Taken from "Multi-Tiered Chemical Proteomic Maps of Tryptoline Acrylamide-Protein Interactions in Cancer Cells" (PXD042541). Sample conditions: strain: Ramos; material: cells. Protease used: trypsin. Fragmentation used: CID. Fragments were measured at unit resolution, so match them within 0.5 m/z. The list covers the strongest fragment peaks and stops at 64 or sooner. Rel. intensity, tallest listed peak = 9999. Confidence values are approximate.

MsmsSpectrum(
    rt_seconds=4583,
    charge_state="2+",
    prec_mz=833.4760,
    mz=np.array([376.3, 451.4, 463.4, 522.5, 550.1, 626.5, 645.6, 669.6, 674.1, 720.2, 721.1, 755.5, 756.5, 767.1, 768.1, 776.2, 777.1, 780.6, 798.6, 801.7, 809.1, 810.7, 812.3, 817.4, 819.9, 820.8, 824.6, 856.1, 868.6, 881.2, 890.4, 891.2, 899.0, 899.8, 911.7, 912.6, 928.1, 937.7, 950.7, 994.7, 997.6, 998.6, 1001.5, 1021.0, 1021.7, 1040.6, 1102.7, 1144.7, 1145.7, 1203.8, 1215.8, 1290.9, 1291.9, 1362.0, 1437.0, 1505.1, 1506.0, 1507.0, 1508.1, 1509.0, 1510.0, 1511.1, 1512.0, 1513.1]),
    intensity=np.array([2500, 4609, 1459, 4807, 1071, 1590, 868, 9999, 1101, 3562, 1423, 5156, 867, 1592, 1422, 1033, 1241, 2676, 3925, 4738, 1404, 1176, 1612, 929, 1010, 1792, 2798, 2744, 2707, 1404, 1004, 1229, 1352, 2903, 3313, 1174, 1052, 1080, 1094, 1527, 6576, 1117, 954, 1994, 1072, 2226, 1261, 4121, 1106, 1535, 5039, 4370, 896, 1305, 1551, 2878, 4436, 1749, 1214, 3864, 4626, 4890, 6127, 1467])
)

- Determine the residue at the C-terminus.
  Lysine (K)

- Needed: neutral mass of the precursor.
  The expression (m/z − 1.00728) × 2 evaluates to 1664.937 Da.

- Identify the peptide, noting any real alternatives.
  1) [TMTpro]-ASYELEFAK[TMTpro]: 99%

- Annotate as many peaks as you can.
  376.3 -> b1 | 451.4 -> y1 | 463.4 -> b2 | 522.5 -> y2 | 626.5 -> b3 | 669.6 -> y3 | 755.5 -> b4 | 756.5 -> b4+i | 798.6 -> y4 | 824.6 -> p-H2O^2 | 868.6 -> b5 | 911.7 -> y5 | 912.6 -> y5+i | 997.6 -> b6 | 998.6 -> b6+i | 1040.6 -> y6 | 1144.7 -> b7 | 1145.7 -> b7+i | 1203.8 -> y7 | 1215.8 -> b8 | 1290.9 -> y8 | 1291.9 -> y8+i